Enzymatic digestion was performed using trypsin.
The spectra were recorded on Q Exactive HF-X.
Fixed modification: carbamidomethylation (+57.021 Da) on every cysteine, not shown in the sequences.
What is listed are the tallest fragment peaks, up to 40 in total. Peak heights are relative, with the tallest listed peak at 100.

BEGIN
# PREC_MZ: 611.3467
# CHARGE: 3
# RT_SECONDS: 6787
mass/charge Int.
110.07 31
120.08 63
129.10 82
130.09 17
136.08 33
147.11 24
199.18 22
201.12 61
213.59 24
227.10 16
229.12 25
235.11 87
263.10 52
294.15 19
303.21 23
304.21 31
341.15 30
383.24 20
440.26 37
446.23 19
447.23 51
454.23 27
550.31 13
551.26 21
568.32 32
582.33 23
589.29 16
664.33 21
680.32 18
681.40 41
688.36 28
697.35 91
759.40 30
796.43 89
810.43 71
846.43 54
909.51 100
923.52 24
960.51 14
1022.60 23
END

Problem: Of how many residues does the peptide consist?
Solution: Its length is 16 residues.

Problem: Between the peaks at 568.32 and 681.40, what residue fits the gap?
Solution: The gap comes to 113.08. The residue that fits is leucine or isoleucine (L/I), residue mass 113.08.

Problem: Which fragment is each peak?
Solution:
147.11,y1
383.24,y3
440.26,y4
568.32,y5
681.40,y6
796.43,y7
909.51,y8
1022.60,y9
229.12,b2
697.35,b6
810.43,b7
923.52,b8
129.10,y1-H2O
130.09,y1-NH3
680.32,b6-NH3
201.12,a2
227.10,int PE
294.15,int GHV
341.15,int PEN
454.23,int PENI
110.07,immonium H

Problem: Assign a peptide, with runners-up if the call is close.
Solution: DLKPENILLDLQGHVK
Posterior probability: 99%

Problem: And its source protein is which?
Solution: Ribosomal protein S6 kinase (DPMN_015998, A0A9D4N8U9, Dreissena polymorpha), residues 194 to 209.